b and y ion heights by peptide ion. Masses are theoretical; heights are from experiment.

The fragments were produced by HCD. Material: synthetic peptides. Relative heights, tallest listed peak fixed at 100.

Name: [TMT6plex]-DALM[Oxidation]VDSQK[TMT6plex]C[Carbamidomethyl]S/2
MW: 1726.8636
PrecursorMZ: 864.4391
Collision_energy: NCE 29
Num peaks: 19
266.08 3 y2
345.20 82 b1
416.23 65 b2
529.32 75 b3
623.34 24 y3
676.35 21 b4
731.90 26 b9 2+
751.40 15 y4
775.42 12 b5
811.92 33 b10 2+
838.43 100 y5
890.45 32 b6
953.46 31 y6
977.48 3 b7
1052.52 20 y7
1105.54 3 b8
1199.56 6 y8
1312.64 4 y9
1383.68 6 y10

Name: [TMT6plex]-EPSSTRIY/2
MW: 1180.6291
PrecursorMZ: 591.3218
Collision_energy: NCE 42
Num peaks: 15
182.08 10 y1
295.17 7 y2
359.21 82 b1
412.22 1 y7 2+
444.24 48 b6 2+
451.27 6 y3
456.27 5 b2
500.78 4 b7 2+
543.30 21 b3
552.31 5 y4
630.33 23 b4
639.35 5 y5
726.38 7 y6
731.38 13 b5
823.43 100 y7

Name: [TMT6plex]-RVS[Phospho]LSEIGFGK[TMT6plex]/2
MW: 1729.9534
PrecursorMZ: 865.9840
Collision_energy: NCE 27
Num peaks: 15
376.28 30 y1
386.27 56 b1
433.30 50 y2
485.34 49 b2
580.37 32 y3
637.39 100 y4
750.47 66 y5
765.42 35 b4
852.45 14 b5
879.51 31 y6
966.55 73 y7
981.50 28 b6
1079.63 47 y8
1094.58 26 b7
1246.63 14 y9

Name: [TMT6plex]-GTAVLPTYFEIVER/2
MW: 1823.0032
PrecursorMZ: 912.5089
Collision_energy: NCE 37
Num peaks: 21
175.12 49 y1
287.19 17 b1
304.16 6 y2
388.24 23 b2
403.23 7 y3
459.28 62 b3
516.31 22 y4
558.34 100 b4
645.36 5 y5
671.43 89 b5
792.43 6 y6
869.53 11 b7
955.49 5 y7
1032.59 9 b8
1056.54 4 y8
1153.59 49 y9
1179.66 3 b9
1266.67 16 y10
1308.70 7 b10
1365.74 6 y11
1436.78 4 y12

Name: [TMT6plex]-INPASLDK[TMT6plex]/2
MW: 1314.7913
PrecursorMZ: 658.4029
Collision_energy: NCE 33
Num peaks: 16
343.25 75 b1
376.28 100 y1
430.26 5 y6 2+
457.30 88 b2
487.28 3 y7 2+
491.30 20 y2
554.35 5 b3
604.39 14 y3
625.39 15 b4
691.42 27 y4
712.42 12 b5
762.46 11 y5
825.50 8 b6
859.51 79 y6
940.53 45 b7
973.55 58 y7

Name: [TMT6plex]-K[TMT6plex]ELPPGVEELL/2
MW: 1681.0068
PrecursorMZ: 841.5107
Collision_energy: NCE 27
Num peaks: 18
132.10 1 y1
245.19 4 y2
503.27 1 y4
540.84 3 b6 2+
587.43 2 b1
590.38 14 b7 2+
654.90 22 b8 2+
716.47 6 b2
719.42 97 b9 2+
756.41 3 y7
775.96 100 b10 2+
829.55 31 b3
853.47 26 y8
926.61 3 b4
966.55 2 y9
1179.75 3 b7
1308.79 2 b8
1437.84 2 b9

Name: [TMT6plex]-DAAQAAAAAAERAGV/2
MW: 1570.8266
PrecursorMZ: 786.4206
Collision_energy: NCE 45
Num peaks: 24
118.09 4 y1
175.11 7 y2
345.20 100 b1
402.25 26 y4
416.23 57 b2
487.27 49 b3
614.33 2 y14 2+
615.33 62 b4
663.85 3 b12 2+
673.36 8 y7
686.37 48 b5
744.40 6 y8
757.40 34 b6
815.44 10 y9
828.44 25 b7
886.47 8 y10
899.48 15 b8
957.51 12 y11
970.52 5 b9
1041.55 2 b10
1085.57 4 y12
1156.61 4 y13
1170.60 2 b11
1227.64 19 y14

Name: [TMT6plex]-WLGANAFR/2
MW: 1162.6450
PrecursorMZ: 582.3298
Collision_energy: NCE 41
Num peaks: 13
175.12 100 y1
322.19 10 y2
393.22 9 y3
416.25 47 b1
507.27 6 y4
529.33 24 b2
578.30 8 y5
586.36 39 b3
635.33 30 y6
657.39 50 b4
748.41 41 y7
771.44 73 b5
842.47 26 b6

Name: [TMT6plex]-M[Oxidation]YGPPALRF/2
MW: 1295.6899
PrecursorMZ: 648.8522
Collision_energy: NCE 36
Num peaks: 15
166.09 5 y1
322.19 8 y2
377.21 22 b1
435.27 7 y3
506.31 4 y4
540.27 12 b2
566.31 10 b8 2+
597.29 45 b3
603.36 17 y5
694.34 3 b4
700.41 48 y6
757.44 65 y7
862.43 29 b6
920.50 100 y8
975.52 12 b7